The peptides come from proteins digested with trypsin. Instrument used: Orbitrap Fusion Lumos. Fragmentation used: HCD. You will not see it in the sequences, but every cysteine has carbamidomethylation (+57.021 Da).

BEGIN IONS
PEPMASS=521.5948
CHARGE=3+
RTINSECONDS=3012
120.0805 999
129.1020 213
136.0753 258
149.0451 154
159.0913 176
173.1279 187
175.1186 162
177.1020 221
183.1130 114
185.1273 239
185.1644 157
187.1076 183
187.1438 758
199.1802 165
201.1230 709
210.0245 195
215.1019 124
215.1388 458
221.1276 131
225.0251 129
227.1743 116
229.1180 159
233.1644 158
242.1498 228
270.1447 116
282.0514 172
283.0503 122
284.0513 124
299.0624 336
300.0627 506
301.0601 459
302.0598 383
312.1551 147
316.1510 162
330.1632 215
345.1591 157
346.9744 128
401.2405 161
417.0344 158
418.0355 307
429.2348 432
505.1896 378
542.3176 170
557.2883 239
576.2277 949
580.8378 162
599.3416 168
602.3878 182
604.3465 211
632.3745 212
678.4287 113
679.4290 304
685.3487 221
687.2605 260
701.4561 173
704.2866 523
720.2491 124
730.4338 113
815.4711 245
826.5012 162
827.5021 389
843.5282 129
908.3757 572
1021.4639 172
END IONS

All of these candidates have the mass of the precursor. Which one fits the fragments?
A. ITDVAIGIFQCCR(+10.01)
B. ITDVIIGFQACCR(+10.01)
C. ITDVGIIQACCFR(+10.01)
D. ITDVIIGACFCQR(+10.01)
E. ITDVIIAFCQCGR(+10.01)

ITDVIIGFQACCR(+10.01) (B). b and y ions matched: 6 for A, 11 for B, 5 for C, 7 for D and 8 for E.

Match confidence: 0.99
Matched peaks:
| m/z | ion |
|---|---|
| 120.0805 | F immonium |
| 576.2277 | y4 |
| 187.1438 | a2 |
| 908.3757 | y7 |
| 704.2866 | y5 |
| 215.1388 | b2 |
| 429.2348 | b4 |
| 505.1896 | y3 |
| 687.2605 | y5-NH3 |
| 185.1273 | y1 |
| 330.1632 | b3 |
| 1021.4639 | y8 |
| 542.3176 | b5 |
| 316.1510 | int TDV |
| 401.2405 | a4 |
| 345.1591 | y2 |
| 312.1551 | b3-H2O |